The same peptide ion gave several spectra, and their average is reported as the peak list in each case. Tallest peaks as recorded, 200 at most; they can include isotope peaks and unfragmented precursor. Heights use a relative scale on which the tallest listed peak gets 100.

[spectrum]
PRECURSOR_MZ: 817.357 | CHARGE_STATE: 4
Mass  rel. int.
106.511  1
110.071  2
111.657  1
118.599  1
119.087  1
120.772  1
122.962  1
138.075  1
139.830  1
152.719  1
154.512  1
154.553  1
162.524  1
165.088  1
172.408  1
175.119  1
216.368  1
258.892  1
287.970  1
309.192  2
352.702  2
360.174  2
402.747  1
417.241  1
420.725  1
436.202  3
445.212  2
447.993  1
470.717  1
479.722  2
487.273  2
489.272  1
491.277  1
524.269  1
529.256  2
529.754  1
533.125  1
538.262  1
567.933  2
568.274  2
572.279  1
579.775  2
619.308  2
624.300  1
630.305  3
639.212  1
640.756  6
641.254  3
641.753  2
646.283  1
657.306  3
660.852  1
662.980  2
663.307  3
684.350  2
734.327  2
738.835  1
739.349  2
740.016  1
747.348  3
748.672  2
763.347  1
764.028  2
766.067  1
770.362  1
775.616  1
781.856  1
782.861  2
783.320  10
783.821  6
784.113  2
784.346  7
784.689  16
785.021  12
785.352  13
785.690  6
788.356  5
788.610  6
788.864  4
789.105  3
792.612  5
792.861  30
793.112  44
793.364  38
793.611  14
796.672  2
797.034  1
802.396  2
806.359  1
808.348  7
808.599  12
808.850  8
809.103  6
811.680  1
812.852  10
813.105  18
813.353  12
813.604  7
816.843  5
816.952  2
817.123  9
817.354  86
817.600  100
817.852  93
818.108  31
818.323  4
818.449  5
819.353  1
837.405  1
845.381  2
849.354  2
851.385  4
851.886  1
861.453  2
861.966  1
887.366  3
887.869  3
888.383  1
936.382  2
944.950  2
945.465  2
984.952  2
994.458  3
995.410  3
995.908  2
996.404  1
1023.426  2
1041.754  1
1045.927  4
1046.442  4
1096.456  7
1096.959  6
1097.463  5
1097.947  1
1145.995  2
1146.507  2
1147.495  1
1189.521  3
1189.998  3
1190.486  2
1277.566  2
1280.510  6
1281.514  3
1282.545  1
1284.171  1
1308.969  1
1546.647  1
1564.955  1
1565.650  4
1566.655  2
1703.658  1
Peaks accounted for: 175.119 y1 +R | 417.241 y3 +LE | 619.308 y5 +SD | 734.327 y6 +D | 849.354 y7 +D | 936.382 y8 +S | 1023.426 y9 +S | 1280.510 y11 +PC[Carbamidomethyl] | 640.756 y11^2 | 1565.650 y14 +PST | 783.320 y14^2 | 887.366 y16^2 +AH | 995.410 y18^2 +SE | 1045.927 y19^2 +T | 1096.456 y20^2 +T | 1145.995 y21^2 +V | 1189.521 y22^2 +S | 793.364 y22^3 | 802.396 b4 | 445.212 b5^2 +S | 538.262 b7^2 +SV | 1277.566 b9 +TT | 747.348 b11^2 +SE | 782.861 b12^2 +A | 851.385 b13^2 +H | 567.933 b13^3 | 662.980 b16^3 +PST | 748.672 b18^3 +PC[Carbamidomethyl] | 1546.647 b26^2 | 309.192 b3-98^2 | 784.346 b4-18 | 352.702 b4-98^2 | 436.202 b5-18^2 | 479.722 b6-18^2 | 489.272 b7-98^2 | 529.256 b7-18^2 | 579.775 b8-18^2 | 630.305 b9-18^2 | 738.835 b11-17^2 | 944.950 b16-98^2 | 984.952 b16-18^2 | 792.861 p-98^4 | 812.852 p-18^4 | 813.105 p-17^4 | 817.354 p^4 | 110.071 imm H | 529.754 b7-18^2 iso1 | 568.274 b13^3 iso1 | 641.254 y11^2 iso1 | 641.753 y11^2 iso2 | 663.307 b16^3 iso1 | 739.349 b11-17^2 iso1 | 783.821 y14^2 iso1 | 793.112 p-98^4 iso1 | 813.353 p-17^4 iso1 | 813.604 p-17^4 iso2 | 817.600 p^4 iso1 | 817.852 p^4 iso2 | 818.108 p^4 iso3 | 851.886 b13^2 iso1 | 887.869 y16^2 iso1 | 888.383 y16^2 iso2 | 945.465 b16-98^2 iso1 | 995.908 y18^2 iso1 | 996.404 y18^2 iso2 | 1046.442 y19^2 iso1 | 1096.959 y20^2 iso1 | 1097.463 y20^2 iso2 | 1097.947 y20^2 iso3 | 1146.507 y21^2 iso1 | 1281.514 y11 iso1 | 1566.655 y14 iso1
Candidates, best first:
1. [iTRAQ4plex]-MK[iTRAQ4plex]S[Phospho]SSSVTTSEAHPSTPC[Carbamidomethyl]SSDDSDLER	45%
2. [iTRAQ4plex]-MK[iTRAQ4plex]SSS[Phospho]SVTTSEAHPSTPC[Carbamidomethyl]SSDDSDLER	25%
3. [iTRAQ4plex]-MK[iTRAQ4plex]SS[Phospho]SSVTTSEAHPSTPC[Carbamidomethyl]SSDDSDLER	20%
4. [iTRAQ4plex]-MK[iTRAQ4plex]SSSS[Phospho]VTTSEAHPSTPC[Carbamidomethyl]SSDDSDLER	5%
Too few site-determining ions to place the modification firmly.
Protein match: Vasodilator-stimulated phosphoprotein (Vasp, P70460)
Residues: 315-341
Organism: Mus musculus

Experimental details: The sample originates from Mus musculus. Fragmentation was done with HCD.